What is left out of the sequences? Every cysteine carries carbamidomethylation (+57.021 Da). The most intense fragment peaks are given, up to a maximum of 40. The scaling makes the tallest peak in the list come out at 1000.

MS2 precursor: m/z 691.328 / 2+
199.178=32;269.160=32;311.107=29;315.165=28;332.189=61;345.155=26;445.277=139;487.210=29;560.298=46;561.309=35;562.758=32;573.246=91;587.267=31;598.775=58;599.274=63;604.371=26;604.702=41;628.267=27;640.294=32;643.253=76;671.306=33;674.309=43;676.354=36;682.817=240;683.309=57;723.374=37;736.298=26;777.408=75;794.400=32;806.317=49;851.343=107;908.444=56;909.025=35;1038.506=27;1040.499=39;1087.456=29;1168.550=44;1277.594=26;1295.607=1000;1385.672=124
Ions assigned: none made
Peptide call: none found
Measured neutral mass: 1380.641 Da

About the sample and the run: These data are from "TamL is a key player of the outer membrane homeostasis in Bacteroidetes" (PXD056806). Material from Flavobacterium johnsoniae was analysed. Sample details: medium: CYE medium. Enzymatic digestion was performed using trypsin. The mass spectrometer was timsTOF Pro.